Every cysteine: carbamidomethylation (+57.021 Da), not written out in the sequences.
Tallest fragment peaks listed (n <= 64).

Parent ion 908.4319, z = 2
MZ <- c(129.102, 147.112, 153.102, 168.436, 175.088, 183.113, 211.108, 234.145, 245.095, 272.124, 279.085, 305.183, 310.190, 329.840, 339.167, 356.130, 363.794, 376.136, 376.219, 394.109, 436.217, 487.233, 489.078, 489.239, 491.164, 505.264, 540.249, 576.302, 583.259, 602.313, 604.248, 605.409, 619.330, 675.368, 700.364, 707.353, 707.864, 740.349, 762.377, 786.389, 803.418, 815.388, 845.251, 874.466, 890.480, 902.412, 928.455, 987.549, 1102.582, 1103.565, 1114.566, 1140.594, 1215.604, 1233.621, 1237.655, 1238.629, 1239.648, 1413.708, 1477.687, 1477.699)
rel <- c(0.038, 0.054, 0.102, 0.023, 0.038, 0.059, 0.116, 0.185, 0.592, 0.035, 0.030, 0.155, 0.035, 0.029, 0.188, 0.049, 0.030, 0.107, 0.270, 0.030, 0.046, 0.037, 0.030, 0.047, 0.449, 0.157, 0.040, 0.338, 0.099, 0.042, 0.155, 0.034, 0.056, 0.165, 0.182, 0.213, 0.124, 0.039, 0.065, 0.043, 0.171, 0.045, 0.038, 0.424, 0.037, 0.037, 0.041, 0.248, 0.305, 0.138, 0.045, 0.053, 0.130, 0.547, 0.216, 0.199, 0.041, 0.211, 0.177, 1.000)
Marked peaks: y1 = 147.112, y2 = 234.145, y3 = 305.183, y4 = 376.219, y5 = 505.264, y6 = 576.302, y7 = 675.368, y8 = 803.418, y9 = 874.466, y10 = 987.549, y11 = 1102.582, y12 = 1233.621, y14 = 1477.699, b2 = 211.108, b3 = 339.167, b4 = 436.217, b5 = 583.259, y1-H2O = 129.102, y8-NH3 = 786.389, y12-H2O = 1215.604, y14-CH4SO = 1413.708, a2 = 183.113, int(PM[Oxidation]) = 245.095, int(AEA) = 272.124, int(M[Oxidation]M) = 279.085, int(PM[Oxidation]M) = 376.136, int(M[Oxidation]MD) = 394.109, int(PM[Oxidation]MD) = 491.164, int(PM[Oxidation]MDL) = 604.248
Top hit: [Gln->pyro-Glu]-QVQPM[Oxidation]MDLAQVAEAASK
Certainty: near certain, 98%
Alternatives: none close
Chemical formula: C76H126N20O27S2
Calculated monoisotopic mass: 1814.8543 Da
Mass error: -2.8 ppm
Explained intensity: 74%
Bond coverage: 15 of 16
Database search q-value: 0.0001
Source protein: Eukaryotic translation initiation factor 3 subunit F (LOC113506587, A0A7E5WWK3)
Residues: 179-195
Precursor neutral mass: 1814.849 Da
Order not fixed by the main ion series: Q1-V2

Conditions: Species in the dataset: Spodoptera frugiperda and Trichoplusia ni. Experimental condition: strain: High Five; material: cells; extract: tryptic peptides, high pH reversed-phase prefractionated; method: MaxQuant Andromeda peak list, HCD FTMS. Protein cleavage by trypsin. The software merged each recognised isotope cluster into one peak at charge 1.